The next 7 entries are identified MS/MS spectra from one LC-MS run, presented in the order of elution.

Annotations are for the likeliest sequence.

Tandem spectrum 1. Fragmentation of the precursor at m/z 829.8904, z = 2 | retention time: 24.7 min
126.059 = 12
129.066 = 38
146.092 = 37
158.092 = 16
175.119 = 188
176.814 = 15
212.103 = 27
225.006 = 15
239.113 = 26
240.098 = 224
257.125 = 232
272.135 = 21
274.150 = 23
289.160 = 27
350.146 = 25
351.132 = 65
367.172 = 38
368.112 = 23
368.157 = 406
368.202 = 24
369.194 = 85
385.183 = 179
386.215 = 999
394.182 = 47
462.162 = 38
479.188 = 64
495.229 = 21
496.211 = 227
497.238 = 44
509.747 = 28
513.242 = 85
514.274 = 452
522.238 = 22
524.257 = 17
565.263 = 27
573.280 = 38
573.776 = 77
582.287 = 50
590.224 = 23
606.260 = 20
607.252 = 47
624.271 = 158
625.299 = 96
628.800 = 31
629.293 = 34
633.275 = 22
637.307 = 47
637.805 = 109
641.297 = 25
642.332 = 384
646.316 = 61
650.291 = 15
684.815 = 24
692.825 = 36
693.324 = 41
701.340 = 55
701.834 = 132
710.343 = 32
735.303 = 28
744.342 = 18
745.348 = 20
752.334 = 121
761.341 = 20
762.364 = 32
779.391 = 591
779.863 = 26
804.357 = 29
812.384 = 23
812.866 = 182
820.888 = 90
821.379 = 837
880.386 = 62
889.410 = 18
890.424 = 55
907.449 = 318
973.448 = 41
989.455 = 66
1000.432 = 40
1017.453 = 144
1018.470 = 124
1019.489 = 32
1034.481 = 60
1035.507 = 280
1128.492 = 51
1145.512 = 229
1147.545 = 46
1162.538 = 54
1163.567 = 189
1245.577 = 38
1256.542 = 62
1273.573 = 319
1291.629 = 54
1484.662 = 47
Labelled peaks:
m/z 175.119: y1 +R
m/z 289.160: y2 +N
m/z 386.215: y3 +P
m/z 514.274: y4 +Q
m/z 642.332: y5 +Q
m/z 779.391: y6 +H
m/z 907.449: y7 +Q
m/z 1035.507: y8 +Q
m/z 1163.567: y9 +Q
m/z 582.287: y9²⁺
m/z 1291.629: y10 +Q
m/z 646.316: y10²⁺
m/z 710.343: y11²⁺ +Q
m/z 240.098: b2 +[Gln->pyro-Glu]-QQ
m/z 368.157: b3 +Q
m/z 496.211: b4 +Q
m/z 624.271: b5 +Q
m/z 752.334: b6 +Q
m/z 880.386: b7 +Q
m/z 1017.453: b8 +H
m/z 1145.512: b9 +Q
m/z 1273.573: b10 +Q
m/z 1484.662: b12 +PN
m/z 158.092: y1-NH3
m/z 272.135: y2-NH3
m/z 368.202: y3-H2O
m/z 625.299: y5-NH3
m/z 762.364: y6-NH3
m/z 890.424: y7-NH3
m/z 509.747: y8-NH3²⁺
m/z 573.776: y9-NH3²⁺
m/z 637.805: y10-NH3²⁺
m/z 701.834: y11-NH3²⁺
m/z 350.146: b3-H2O
m/z 351.132: b3-NH3
m/z 479.188: b4-NH3
m/z 606.260: b5-H2O
m/z 607.252: b5-NH3
m/z 735.303: b6-NH3
m/z 1000.432: b8-NH3
m/z 1128.492: b9-NH3
m/z 1256.542: b10-NH3
m/z 212.103: a2
m/z 989.455: a8
m/z 1245.577: a10
m/z 820.888: p-H2O²⁺
m/z 821.379: p-NH3²⁺
m/z 257.125: int. QQ
m/z 385.183: int. QQQ
m/z 394.182: int. QQH
m/z 513.242: int. QQQQ
First choice: [Gln->pyro-Glu]-QQQQQQQHQQPNR
Probability correct: 99%
PTMs: cyclisation to pyroglutamate on the N-terminus
Precursor error: -0.4 ppm
Bond coverage: 11 of 12

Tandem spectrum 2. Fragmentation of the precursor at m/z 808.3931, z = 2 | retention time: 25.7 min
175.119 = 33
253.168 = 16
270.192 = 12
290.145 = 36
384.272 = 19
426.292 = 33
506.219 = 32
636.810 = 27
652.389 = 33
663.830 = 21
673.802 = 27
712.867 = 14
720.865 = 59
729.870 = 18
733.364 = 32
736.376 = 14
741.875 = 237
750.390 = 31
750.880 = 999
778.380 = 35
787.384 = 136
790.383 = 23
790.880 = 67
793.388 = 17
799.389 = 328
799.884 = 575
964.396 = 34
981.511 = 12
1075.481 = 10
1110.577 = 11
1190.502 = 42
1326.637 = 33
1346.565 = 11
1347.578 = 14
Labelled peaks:
m/z 290.145: y2 +RD
m/z 506.219: y4 +SE
m/z 964.396: y9
m/z 1190.502: y11 +PE
m/z 673.802: y12²⁺ +R
m/z 270.192: b2 +LR
m/z 426.292: b3 +R
m/z 652.389: b5 +PE
m/z 981.511: b9
m/z 1326.637: b12 +ESE
m/z 663.830: b12²⁺
m/z 741.875: b13²⁺ +R
m/z 253.168: b2-NH3
m/z 733.364: b13-NH3²⁺
m/z 799.389: p-H2O²⁺
m/z 799.884: p-NH3²⁺
First choice: LRRPEGASNESERD
Probability correct: 99%
PTMs: none
Precursor error: +0.4 ppm
Bond coverage: 7 of 13

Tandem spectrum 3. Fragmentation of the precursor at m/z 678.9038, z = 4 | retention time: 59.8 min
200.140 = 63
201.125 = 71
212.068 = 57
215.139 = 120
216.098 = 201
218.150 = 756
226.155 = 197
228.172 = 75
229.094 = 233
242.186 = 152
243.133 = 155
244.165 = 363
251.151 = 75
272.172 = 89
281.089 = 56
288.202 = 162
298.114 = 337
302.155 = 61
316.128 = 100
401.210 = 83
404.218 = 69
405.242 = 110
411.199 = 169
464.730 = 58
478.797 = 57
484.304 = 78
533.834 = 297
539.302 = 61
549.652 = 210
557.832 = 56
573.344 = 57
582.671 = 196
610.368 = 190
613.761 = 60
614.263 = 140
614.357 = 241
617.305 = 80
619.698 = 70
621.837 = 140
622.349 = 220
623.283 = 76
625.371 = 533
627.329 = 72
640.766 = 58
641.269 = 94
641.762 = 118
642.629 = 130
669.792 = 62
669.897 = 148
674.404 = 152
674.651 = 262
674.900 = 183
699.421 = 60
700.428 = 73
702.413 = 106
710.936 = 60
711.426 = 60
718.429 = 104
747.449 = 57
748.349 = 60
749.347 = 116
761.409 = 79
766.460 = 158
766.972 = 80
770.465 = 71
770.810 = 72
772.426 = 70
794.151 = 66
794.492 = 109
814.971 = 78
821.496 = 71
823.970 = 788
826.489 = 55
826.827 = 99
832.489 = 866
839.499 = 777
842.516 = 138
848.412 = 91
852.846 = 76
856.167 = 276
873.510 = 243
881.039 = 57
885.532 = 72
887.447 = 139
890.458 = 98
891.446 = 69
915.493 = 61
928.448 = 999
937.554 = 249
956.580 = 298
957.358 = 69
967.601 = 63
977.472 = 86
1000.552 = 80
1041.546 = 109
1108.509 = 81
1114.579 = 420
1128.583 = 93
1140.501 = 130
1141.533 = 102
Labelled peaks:
m/z 218.150: y2 +AK
m/z 404.218: y4 +AD
m/z 614.357: y6 +PI
m/z 839.499: y8 +PK
m/z 967.601: y9 +K
m/z 484.304: y9²⁺
m/z 533.834: y10²⁺ +V
m/z 747.449: y14²⁺
m/z 852.846: y25³⁺
m/z 405.242: b8²⁺
m/z 610.368: b12²⁺
m/z 702.413: b14²⁺ +PS
m/z 766.460: b15²⁺ +K
m/z 823.970: b16²⁺ +D
m/z 549.652: b16³⁺
m/z 873.510: b17²⁺ +V
m/z 582.671: b17³⁺
m/z 937.554: b18²⁺ +K
m/z 625.371: b18³⁺
m/z 700.428: b20³⁺ +PK
m/z 770.465: b22³⁺ +PI
m/z 794.151: b23³⁺ +A
m/z 832.489: b24³⁺ +D
m/z 856.167: b25³⁺ +A
m/z 200.140: y2-H2O
m/z 201.125: y2-NH3
m/z 821.496: y8-H2O
m/z 814.971: b16-H2O²⁺
m/z 674.404: p-H2O⁴⁺
m/z 674.651: p-NH3⁴⁺
m/z 226.155: int. KP
m/z 228.172: int. VK
m/z 674.900: p-NH3⁴⁺ M+1
m/z 794.492: b23³⁺ M+1
First choice: RPAVASARPSILPSKDVKPKPIADAK
Probability correct: 99%
PTMs: none
Precursor error: +1.9 ppm
Bond coverage: 13 of 25

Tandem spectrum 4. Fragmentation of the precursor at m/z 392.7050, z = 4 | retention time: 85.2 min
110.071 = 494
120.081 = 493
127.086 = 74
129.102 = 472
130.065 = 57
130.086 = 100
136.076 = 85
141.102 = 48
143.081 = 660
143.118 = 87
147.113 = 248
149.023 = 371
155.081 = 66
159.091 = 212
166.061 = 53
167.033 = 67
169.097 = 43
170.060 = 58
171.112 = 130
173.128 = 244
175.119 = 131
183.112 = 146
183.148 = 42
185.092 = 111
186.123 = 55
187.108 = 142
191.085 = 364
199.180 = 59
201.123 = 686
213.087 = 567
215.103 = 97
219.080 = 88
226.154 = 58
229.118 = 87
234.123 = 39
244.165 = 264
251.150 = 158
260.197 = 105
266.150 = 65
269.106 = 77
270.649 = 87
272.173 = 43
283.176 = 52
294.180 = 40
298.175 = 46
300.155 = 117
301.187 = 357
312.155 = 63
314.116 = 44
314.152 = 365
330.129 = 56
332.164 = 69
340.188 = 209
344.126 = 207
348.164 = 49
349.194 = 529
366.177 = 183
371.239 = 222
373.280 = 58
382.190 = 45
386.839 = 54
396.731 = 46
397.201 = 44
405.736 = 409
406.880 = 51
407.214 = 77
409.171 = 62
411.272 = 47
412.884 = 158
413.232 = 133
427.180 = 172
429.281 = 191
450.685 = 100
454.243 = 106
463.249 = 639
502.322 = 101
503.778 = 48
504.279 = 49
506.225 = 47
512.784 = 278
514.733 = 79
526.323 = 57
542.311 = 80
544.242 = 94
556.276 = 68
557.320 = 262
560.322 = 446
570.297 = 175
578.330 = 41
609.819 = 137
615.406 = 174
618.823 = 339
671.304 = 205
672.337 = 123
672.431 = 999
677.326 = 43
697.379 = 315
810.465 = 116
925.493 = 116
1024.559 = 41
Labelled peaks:
m/z 147.113: y1 +K
m/z 244.165: y2 +P
m/z 301.187: y3 +G
m/z 429.281: y4 +K
m/z 560.322: y5 +M
m/z 697.379: y6 +H
m/z 349.194: y6²⁺
m/z 810.465: y7 +L
m/z 405.736: y7²⁺
m/z 925.493: y8 +D
m/z 463.249: y8²⁺
m/z 1024.559: y9 +V
m/z 512.784: y9²⁺
m/z 570.297: y10²⁺ +D
m/z 618.823: y11²⁺ +P
m/z 412.884: y11³⁺
m/z 201.123: b2 +IS
m/z 332.164: b3 +M
m/z 544.242: b5 +PD
m/z 129.102: y1-H2O
m/z 130.086: y1-NH3
m/z 226.154: y2-H2O
m/z 283.176: y3-H2O
m/z 411.272: y4-H2O
m/z 454.243: y8-H2O²⁺
m/z 503.778: y9-H2O²⁺
m/z 609.819: y11-H2O²⁺
m/z 183.112: b2-H2O
m/z 314.152: b3-H2O
m/z 173.128: a2
m/z 127.086: int. GP-CO
m/z 155.081: int. GP
m/z 185.092: int. PD-CO
m/z 186.123: int. KG
m/z 187.108: int. DV-CO
m/z 191.085: int. SM-CO
m/z 213.087: int. PD
m/z 215.103: int. DV
m/z 219.080: int. SM
m/z 229.118: int. DL
m/z 251.150: int. LH
m/z 269.106: int. HM
m/z 312.155: int. PDV
m/z 330.129: int. DVD
m/z 344.126: int. MPD
m/z 366.177: int. DLH
m/z 382.190: int. LHM
m/z 397.201: int. HMK
m/z 427.180: int. PDVD
m/z 677.326: int. PDVDLH
m/z 110.071: imm(H)
m/z 504.279: y9-H2O²⁺ M+1
First choice: ISMPDVDLHMKGPK
Probability correct: 99%
PTMs: none
Precursor error: +0.7 ppm
Bond coverage: 12 of 13
Probably co-isolated: IGIEIIK (2+), giving b2 171.112, y2 260.197, y3 373.280, y4 502.322, b5 526.323, y5 615.406, y6 672.431

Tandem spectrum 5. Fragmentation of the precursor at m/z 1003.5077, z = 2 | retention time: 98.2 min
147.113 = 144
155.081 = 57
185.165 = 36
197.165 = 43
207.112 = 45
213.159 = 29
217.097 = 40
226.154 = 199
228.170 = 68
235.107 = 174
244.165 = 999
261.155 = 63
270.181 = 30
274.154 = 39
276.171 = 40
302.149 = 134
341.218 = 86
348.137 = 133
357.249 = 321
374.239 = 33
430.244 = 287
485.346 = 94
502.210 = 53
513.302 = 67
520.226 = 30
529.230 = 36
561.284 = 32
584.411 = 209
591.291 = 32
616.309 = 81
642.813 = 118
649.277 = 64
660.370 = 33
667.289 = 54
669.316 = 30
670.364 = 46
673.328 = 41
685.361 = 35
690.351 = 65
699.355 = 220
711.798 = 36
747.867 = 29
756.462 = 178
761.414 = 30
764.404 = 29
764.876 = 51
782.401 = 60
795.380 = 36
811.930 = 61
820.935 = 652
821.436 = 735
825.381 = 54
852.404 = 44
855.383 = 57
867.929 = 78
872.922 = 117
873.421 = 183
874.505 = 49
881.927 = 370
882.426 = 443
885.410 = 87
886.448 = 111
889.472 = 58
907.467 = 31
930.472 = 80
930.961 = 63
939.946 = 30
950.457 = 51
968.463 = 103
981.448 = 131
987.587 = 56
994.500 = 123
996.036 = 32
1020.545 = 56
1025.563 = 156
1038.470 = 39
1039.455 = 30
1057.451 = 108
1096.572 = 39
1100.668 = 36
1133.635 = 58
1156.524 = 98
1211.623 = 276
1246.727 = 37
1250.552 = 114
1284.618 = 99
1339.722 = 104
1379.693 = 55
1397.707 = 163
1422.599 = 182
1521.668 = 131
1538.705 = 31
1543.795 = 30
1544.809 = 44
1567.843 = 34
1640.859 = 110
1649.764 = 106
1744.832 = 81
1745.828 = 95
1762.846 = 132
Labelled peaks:
m/z 147.113: y1 +K
m/z 244.165: y2 +P
m/z 357.249: y3 +L
m/z 485.346: y4 +K
m/z 584.411: y5 +V
m/z 756.462: y7 +GD
m/z 1025.563: y10 +GPD
m/z 1211.623: y12 +GE
m/z 1339.722: y13 +K
m/z 670.364: y13²⁺
m/z 1543.795: y15 +GF
m/z 1640.859: y16 +P
m/z 820.935: y16²⁺
m/z 886.448: y17²⁺ +M
m/z 235.107: b2 +FS
m/z 520.226: b5 +MPG
m/z 667.289: b6 +F
m/z 795.380: b7 +K
m/z 852.404: b8 +G
m/z 981.448: b9 +E
m/z 1038.470: b10 +G
m/z 1250.552: b12 +PD
m/z 1422.599: b14 +GD
m/z 711.798: b14²⁺
m/z 1521.668: b15 +V
m/z 1649.764: b16 +K
m/z 825.381: b16²⁺
m/z 1762.846: b17 +L
m/z 881.927: b17²⁺
m/z 226.154: y2-H2O
m/z 811.930: y16-H2O²⁺
m/z 217.097: b2-H2O
m/z 348.137: b3-H2O
m/z 502.210: b5-H2O
m/z 649.277: b6-H2O
m/z 1744.832: b17-H2O
m/z 1745.828: b17-NH3
m/z 872.922: b17-H2O²⁺
m/z 873.421: b17-NH3²⁺
m/z 207.112: a2
m/z 994.500: p-H2O²⁺
m/z 155.081: int. PG
m/z 228.170: int. VK
m/z 276.171: int. FK
m/z 302.149: int. PGF
m/z 430.244: int. PGFK
m/z 616.309: int. PGFKGE
m/z 821.436: y16²⁺ M+1
m/z 882.426: b17²⁺ M+1
m/z 1544.809: y15 M+1
First choice: FSMPGFKGEGPDGDVKLPK
Probability correct: 99%
PTMs: none
Precursor error: +1.5 ppm
Bond coverage: 15 of 18

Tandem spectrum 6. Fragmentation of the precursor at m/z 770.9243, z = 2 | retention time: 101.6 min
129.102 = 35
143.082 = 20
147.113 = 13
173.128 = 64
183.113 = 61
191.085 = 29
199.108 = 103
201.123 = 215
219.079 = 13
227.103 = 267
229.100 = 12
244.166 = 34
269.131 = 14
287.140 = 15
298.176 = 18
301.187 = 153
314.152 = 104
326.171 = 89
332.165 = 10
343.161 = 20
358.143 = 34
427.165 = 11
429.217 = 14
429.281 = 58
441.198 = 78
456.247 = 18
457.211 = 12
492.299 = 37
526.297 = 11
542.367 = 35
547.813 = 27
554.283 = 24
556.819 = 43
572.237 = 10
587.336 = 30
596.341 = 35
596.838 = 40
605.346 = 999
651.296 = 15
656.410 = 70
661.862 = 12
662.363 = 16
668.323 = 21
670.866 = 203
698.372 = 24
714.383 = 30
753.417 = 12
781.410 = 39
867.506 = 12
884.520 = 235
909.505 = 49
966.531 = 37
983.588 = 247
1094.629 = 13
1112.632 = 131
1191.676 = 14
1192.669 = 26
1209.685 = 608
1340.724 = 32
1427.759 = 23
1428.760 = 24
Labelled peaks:
m/z 147.113: y1 +K
m/z 244.166: y2 +P
m/z 301.187: y3 +G
m/z 429.281: y4 +K
m/z 542.367: y5 +L
m/z 656.410: y6 +N
m/z 884.520: y8 +DL
m/z 983.588: y9 +V
m/z 492.299: y9²⁺
m/z 1112.632: y10 +E
m/z 556.819: y10²⁺
m/z 1209.685: y11 +P
m/z 605.346: y11²⁺
m/z 1340.724: y12 +M
m/z 670.866: y12²⁺
m/z 1427.759: y13 +S
m/z 714.383: y13²⁺
m/z 201.123: b2 +IS
m/z 332.165: b3 +M
m/z 429.217: b4 +P
m/z 129.102: y1-H2O
m/z 1094.629: y10-H2O
m/z 547.813: y10-H2O²⁺
m/z 1191.676: y11-H2O
m/z 596.341: y11-H2O²⁺
m/z 596.838: y11-NH3²⁺
m/z 661.862: y12-H2O²⁺
m/z 183.113: b2-H2O
m/z 314.152: b3-H2O
m/z 173.128: a2
m/z 191.085: int. SM-CO
m/z 199.108: int. PE-CO
m/z 219.079: int. SM
m/z 227.103: int. PE
m/z 229.100: int. MP
m/z 326.171: int. PEV
m/z 343.161: int. DLN
m/z 358.143: int. MPE
m/z 441.198: int. PEVD
m/z 456.247: int. DLNL
m/z 457.211: int. MPEV
m/z 554.283: int. PEVDL
m/z 668.323: int. PEVDLN
m/z 662.363: y12-H2O²⁺ M+1
m/z 1428.760: y13 M+1
First choice: ISMPEVDLNLKGPK
Probability correct: 99%
PTMs: none
Precursor error: +0.6 ppm
Bond coverage: 12 of 13

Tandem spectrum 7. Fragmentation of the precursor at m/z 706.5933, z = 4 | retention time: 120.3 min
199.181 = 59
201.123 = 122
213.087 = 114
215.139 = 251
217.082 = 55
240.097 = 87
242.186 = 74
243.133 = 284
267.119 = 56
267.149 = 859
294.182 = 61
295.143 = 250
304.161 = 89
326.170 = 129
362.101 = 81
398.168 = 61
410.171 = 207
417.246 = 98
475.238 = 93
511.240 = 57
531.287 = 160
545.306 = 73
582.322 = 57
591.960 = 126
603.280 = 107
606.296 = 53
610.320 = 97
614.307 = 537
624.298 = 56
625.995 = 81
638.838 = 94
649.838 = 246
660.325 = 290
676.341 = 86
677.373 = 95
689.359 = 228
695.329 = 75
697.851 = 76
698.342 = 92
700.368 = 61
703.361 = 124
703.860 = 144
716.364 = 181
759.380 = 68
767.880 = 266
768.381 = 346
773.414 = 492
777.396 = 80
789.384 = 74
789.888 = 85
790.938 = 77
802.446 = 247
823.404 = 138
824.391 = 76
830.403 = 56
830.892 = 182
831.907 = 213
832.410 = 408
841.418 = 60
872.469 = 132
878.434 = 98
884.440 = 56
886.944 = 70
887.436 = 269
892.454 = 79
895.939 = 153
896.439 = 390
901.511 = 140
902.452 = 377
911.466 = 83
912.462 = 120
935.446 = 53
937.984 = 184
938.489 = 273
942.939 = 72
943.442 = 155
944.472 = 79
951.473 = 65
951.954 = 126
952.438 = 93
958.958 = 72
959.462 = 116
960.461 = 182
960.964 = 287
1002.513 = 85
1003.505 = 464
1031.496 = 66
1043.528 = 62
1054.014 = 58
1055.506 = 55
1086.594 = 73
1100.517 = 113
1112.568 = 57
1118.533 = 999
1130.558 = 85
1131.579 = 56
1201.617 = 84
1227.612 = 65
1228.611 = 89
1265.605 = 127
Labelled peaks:
m/z 304.161: y2 +ER
m/z 417.246: y3 +L
m/z 545.306: y4 +Q
m/z 676.341: y5 +M
m/z 777.396: y6 +T
m/z 878.434: y7 +T
m/z 638.838: y10²⁺ +ERI
m/z 703.361: y11²⁺ +E
m/z 767.880: y12²⁺ +E
m/z 831.907: y13²⁺ +Q
m/z 895.939: y14²⁺ +Q
m/z 960.461: y15²⁺ +E
m/z 759.380: y6-H2O
m/z 823.404: y13-NH3²⁺
m/z 886.944: y14-H2O²⁺
m/z 887.436: y14-NH3²⁺
m/z 951.954: y15-NH3²⁺
m/z 326.170: b3-NH3
m/z 703.860: y11²⁺ M+1
m/z 768.381: y12²⁺ M+1
m/z 832.410: y13²⁺ M+1
m/z 960.964: y15²⁺ M+1
First choice: VKDM[Oxidation]DLWEQQEEERITTMQLER
Probability correct: 90%
PTMs: oxidation on M4
Precursor error: +8.0 ppm
Bond coverage: 12 of 21

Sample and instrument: Species listed for the study: Homo sapiens and Mus musculus. Protein digestion was performed with trypsin. Note that the instrument was Q Exactive.